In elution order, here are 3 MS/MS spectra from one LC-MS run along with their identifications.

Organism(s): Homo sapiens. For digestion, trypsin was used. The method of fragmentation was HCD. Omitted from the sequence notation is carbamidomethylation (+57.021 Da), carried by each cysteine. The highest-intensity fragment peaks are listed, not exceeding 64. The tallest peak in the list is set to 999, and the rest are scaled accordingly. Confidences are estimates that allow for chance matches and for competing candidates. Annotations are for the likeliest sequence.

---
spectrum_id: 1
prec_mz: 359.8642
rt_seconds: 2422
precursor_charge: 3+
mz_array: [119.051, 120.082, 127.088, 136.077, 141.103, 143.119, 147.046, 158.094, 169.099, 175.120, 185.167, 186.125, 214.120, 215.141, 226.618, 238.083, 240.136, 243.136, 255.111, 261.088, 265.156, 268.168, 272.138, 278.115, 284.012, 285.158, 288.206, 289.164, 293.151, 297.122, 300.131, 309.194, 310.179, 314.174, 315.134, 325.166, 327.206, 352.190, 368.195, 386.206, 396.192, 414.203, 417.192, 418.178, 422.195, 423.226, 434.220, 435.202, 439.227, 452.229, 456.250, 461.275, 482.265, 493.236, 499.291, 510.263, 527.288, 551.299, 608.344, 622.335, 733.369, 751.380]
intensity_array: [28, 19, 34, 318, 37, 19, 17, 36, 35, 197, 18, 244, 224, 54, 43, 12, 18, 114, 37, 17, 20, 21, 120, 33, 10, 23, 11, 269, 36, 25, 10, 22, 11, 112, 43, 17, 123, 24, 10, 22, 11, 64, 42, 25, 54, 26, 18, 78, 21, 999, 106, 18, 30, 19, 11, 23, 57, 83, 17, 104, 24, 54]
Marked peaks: 175.12 (y1 +R), 289.16 (y2 +N), 452.23 (y3 +Y), 226.62 (y3 2+), 551.30 (y4 +V), 622.34 (y5 +A), 751.38 (y6 +E), 214.12 (b2 +NV), 327.21 (b3 +I), 456.25 (b4 +E), 527.29 (b5 +A), 158.09 (y1-NH3), 272.14 (y2-NH3), 434.22 (y3-H2O), 435.20 (y3-NH3), 733.37 (y6-H2O), 309.19 (b3-H2O), 310.18 (b3-NH3), 439.23 (b4-NH3), 510.26 (b5-NH3), 608.34 (b6-H2O), 186.13 (a2), 499.29 (a5), 215.14 (int. IE-CO), 243.14 (int. IE), 278.12 (int. YN), 314.17 (int. IEA), 136.08 (imm(Y))
What it could be:
  NVIEAVYNR (0.99)
Organism: Homo sapiens
Observed mass: 1076.571 Da

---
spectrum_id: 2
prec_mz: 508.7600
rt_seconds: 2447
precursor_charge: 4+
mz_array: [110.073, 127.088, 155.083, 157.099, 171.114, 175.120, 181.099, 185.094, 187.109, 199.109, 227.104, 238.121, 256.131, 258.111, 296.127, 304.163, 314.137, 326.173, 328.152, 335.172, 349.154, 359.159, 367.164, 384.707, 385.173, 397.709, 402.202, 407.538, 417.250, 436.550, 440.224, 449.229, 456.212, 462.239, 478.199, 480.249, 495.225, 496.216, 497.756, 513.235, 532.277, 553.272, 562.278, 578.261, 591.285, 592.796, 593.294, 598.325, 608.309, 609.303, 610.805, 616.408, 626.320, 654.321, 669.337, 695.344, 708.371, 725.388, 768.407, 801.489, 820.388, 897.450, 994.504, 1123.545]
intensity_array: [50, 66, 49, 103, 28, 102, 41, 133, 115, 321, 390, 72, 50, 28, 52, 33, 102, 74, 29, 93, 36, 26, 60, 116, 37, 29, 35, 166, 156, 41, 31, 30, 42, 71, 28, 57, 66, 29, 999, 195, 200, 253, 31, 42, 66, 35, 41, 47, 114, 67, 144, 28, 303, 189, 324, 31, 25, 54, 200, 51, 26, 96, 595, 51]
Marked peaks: 175.12 (y1 +R), 304.16 (y2 +E), 417.25 (y3 +I), 532.28 (y4 +D), 669.34 (y5 +H), 335.17 (y5 2+), 768.41 (y6 +V), 384.71 (y6 2+), 897.45 (y7 +E), 449.23 (y7 2+), 994.50 (y8 +P), 497.76 (y8 2+), 1123.55 (y9 +E), 562.28 (y9 2+), 610.81 (y10 2+ +P), 407.54 (y10 3+), 654.32 (y11 2+ +S), 436.55 (y11 3+), 155.08 (b2 +GP), 256.13 (b3 +T), 385.17 (b4 +E), 513.24 (b5 +Q), 626.32 (b6 +L), 725.39 (b7 +V), 440.22 (y7-H2O 2+), 553.27 (y9-H2O 2+), 695.34 (y12-NH3 2+), 238.12 (b3-H2O), 367.16 (b4-H2O), 495.23 (b5-H2O), 608.31 (b6-H2O), 127.09 (a2), 598.33 (a6), 157.10 (int. SP-CO), 171.11 (int. PT-CO), 181.10 (int. PT-H2O), 185.09 (int. SP), 187.11 (int. VS), 199.11 (int. PT), 227.10 (int. PE), 258.11 (int. EQ), 296.13 (int. SPE-H2O), 314.14 (int. SPE), 326.17 (int. PEV), 328.15 (int. PTE), 359.16 (int. TEQ), 456.21 (int. PTEQ), 578.26 (int. PEVHD), 110.07 (imm(H))
What it could be:
  GPTEQLVSPEPEVHDIER (0.99)
Organism: Homo sapiens
Observed mass: 2031.011 Da

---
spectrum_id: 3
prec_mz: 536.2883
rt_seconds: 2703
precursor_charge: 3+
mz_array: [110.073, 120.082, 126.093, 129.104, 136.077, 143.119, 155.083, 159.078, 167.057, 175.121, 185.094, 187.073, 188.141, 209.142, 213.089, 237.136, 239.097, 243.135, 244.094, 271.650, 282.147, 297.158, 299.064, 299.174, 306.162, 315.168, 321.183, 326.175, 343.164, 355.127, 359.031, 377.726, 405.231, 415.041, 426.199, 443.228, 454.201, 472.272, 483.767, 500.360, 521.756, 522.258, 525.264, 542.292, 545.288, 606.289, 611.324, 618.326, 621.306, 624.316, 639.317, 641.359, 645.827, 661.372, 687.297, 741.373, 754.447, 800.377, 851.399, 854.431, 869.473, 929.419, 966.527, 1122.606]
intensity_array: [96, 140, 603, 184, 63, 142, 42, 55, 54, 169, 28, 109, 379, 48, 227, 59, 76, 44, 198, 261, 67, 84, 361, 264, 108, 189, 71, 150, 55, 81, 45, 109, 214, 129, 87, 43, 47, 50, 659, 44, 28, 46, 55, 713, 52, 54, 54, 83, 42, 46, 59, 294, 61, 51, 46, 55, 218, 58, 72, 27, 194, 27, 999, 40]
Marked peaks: 175.12 (y1 +R), 306.16 (y2 +M), 405.23 (y3 +V), 542.29 (y4 +H), 271.65 (y4 2+), 641.36 (y5 +V), 321.18 (y5 2+), 754.45 (y6 +L), 377.73 (y6 2+), 869.47 (y7 +D), 966.53 (y8 +P), 483.77 (y8 2+), 299.17 (b2 +[Acetyl]-KQ), 525.26 (y4-NH3), 282.15 (b2-NH3), 143.12 (a1), 159.08 (int. GE-CO), 185.09 (int. PD-CO), 187.07 (int. GE), 209.14 (int. VH-CO), 213.09 (int. PD), 237.14 (int. VH), 244.09 (int. GEG), 326.18 (int. PDL), 343.16 (int. GEGV), 661.37 (int. PDLVHV), 110.07 (imm(H))
What it could be:
  [Acetyl]-KQGEGVPDLVHVMR (0.95)
Organism: Homo sapiens
Observed mass: 1605.843 Da